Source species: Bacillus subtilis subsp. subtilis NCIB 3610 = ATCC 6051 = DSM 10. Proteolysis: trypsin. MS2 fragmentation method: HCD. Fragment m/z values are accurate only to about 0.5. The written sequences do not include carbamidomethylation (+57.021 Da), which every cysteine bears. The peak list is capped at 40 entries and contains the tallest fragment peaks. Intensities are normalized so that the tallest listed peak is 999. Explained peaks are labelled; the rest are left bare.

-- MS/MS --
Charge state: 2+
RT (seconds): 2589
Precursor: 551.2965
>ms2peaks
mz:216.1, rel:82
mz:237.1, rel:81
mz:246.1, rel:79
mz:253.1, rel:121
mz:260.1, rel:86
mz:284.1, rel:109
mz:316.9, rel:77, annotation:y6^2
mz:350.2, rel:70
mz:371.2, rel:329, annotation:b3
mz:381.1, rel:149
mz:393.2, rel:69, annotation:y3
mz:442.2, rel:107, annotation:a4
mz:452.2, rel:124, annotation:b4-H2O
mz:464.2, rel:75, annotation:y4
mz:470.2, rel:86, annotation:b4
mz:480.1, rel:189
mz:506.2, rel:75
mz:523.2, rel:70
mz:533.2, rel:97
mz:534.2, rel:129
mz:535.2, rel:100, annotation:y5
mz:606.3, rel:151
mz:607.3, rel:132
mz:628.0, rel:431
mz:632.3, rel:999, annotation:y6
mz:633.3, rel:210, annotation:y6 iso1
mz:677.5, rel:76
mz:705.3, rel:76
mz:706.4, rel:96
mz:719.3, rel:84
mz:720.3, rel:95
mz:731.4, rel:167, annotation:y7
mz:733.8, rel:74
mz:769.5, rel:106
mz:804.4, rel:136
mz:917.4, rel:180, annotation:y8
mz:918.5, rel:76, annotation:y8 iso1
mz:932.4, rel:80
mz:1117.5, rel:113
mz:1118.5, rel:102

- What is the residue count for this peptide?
  10 residues long.

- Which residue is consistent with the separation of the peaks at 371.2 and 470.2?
  The spacing comes out at 99.0. That corresponds to valine (V), residue mass 99.1.

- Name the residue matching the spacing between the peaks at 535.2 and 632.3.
  Observed 97.1, residue mass 97.1, matched to proline (P).

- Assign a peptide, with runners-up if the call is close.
  SPWVPAAAFR
Est. probability: 0.99

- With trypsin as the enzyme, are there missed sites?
  No missed sites.

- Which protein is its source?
  Probable iron-sulfur-binding oxidoreductase FadF (fadF, P45866), residues 320 to 329.

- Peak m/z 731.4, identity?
  At m/z 731.4: y7, corresponding to the last 7 residues (VPAAAFR), charge 1+.

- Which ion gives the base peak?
  Peak at m/z 632.3, assigned y6: the last 6 residues (PAAAFR), charge 1+.